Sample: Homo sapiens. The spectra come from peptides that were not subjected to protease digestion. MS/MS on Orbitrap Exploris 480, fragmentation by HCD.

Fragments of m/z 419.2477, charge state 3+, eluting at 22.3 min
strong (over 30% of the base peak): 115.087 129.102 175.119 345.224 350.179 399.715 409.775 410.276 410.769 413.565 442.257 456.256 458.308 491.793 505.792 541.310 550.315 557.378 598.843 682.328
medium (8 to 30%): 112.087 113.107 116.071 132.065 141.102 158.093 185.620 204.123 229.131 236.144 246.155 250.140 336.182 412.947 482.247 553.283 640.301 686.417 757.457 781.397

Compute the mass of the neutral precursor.
In daltons, 1254.721, from (m/z − 1.00728) × 3.

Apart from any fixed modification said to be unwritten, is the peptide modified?
No.

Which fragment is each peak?
imm. R-NH3 at 112.087 | y1-NH3 at 158.093 | y1 at 175.119 | b3++ at 185.620 | y2-NH3 at 229.131 | y2 at 246.155 | b4++ at 250.140 | y3 at 345.224 | b6++ at 350.179 | b7++ at 399.715 | b8++ at 456.256 | y4 at 458.308 | b4-NH3 at 482.247 | b9++ at 505.792 | b10++ at 541.310 | y10++ at 550.315 | b5-NH3 at 553.283 | y5 at 557.378 | b6-NH3 at 682.328 | y6 at 686.417 | y7 at 757.457 | b7-NH3 at 781.397

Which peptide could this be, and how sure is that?
RGREAEVLVAR
Estimated confidence: very strong

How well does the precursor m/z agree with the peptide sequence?
The computed m/z is 419.2458; the error is therefore +4.5 ppm.

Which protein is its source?
Brevican core protein (BCAN, Q96GW7), residues 84 to 94.

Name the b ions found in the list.
b3, b4, b6, b7, b8, b9 and b10.

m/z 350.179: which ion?
The peak at m/z 350.179 is b6++: the first 6 residues (RGREAE), charge 2+.